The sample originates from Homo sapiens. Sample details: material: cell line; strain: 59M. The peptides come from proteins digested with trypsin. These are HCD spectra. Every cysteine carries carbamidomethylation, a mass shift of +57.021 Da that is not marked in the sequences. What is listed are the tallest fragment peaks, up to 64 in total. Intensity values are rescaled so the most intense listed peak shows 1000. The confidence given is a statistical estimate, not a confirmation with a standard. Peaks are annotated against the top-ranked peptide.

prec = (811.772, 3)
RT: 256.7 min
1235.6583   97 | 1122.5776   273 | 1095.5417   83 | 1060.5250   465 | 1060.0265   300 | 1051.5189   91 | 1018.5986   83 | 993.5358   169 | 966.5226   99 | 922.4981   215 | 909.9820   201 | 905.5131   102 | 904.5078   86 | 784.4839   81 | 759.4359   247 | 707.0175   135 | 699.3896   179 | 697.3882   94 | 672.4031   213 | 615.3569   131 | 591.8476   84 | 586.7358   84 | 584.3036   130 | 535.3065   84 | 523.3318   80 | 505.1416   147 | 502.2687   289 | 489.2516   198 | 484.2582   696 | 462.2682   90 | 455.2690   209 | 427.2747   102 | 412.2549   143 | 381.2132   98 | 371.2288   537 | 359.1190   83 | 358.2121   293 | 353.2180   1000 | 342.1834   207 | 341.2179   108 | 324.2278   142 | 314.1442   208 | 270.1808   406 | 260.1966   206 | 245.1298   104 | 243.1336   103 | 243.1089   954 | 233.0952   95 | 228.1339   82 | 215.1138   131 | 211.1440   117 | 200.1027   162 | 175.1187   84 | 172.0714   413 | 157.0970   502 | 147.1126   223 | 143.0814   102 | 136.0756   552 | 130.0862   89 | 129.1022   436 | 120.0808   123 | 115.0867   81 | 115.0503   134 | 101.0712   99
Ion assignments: 147.11 [y1+ +K] | 260.20 [y2+ +L] | 672.40 [y7+] | 759.44 [y8+ +S] | 922.50 [y9+ +Y] | 993.54 [y10+ +A] | 1122.58 [y11+ +E] | 1235.66 [y12+ +I] | 909.98 [y18++] | 966.52 [y19++ +L] | 157.10 [b1+ +[Carbamyl]-I] | 270.18 [b2+ +I] | 371.23 [b3+ +T] | 502.27 [b4+ +M] | 615.36 [b5+ +L] | 130.09 [y1-NH3+] | 353.22 [b3-H2O+] | 484.26 [b4-H2O+] | 129.10 [a1+] | 172.07 [int(NG)] | 211.14 [int(LP)] | 228.13 [int(IN)] | 233.10 [int(TM)] | 243.11 [int(GAN)] | 243.13 [int(IE)] | 245.13 [int(ML)] | 342.18 [int(MLP)] | 412.25 [int(INAI)] | 584.30 [int(PTSINA)] | 136.08 [Y immonium]
Peptide matches:
1. [Carbamyl]-IITMLPTSINAIEAYSGANGILK, near certain, 99%
Mods: carbamylation on the N-terminus | Elemental formula: C108H181N27O34S | Calculated monoisotopic mass: 2432.2985 Da | Explained intensity: 66% | Bond coverage: 13 of 22 | Taxon: Homo sapiens | Observed mass: 2432.294 Da | Stretches of unproven order: P6-A11, G17-I21